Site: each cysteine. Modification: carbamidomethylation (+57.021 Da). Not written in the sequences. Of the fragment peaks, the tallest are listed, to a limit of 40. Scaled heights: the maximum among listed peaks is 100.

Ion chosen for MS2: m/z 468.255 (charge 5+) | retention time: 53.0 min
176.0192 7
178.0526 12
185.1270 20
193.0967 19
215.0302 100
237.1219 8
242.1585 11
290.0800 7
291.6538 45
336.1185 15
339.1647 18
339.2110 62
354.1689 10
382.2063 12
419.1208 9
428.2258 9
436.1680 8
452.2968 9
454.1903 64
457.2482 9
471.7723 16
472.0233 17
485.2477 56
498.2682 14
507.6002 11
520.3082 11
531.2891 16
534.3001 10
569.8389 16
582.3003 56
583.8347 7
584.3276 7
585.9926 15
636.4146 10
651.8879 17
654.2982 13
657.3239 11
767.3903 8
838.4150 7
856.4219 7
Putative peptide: R[+10.0083]GDDSR[+10.0083]PGPWR[+10.0083]PLVK[+8.0142]PGGWR[+10.0083] (80%) or anything else (20%)
Neutral mass: 2336.239 Da
Fragment annotation: y1 = 185.1270, y3 = 428.2258, y4 = 485.2477, y5 = 582.3003, y5^2 = 291.6538, b3 = 339.1647, b4 = 454.1903, b6^2 = 354.1689, b13^3 = 507.6002, b15^3 = 585.9926

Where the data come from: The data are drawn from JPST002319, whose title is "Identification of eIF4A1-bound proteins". The analysed material came from Homo sapiens. SILAC labelling (light naive, heavy SBP-eIF4A1); streptavidin pulldown from lysates; pulldowns pooled; LC-MS/MS on Q Exactive. Sample details: strain: HEK293; material: cells; extract: streptavidin pulldown; silac mix: light naive cells vs heavy SBP-tagged eIF4A1-expressing cells. The proteins were cleaved with trypsin. Measured on Q Exactive.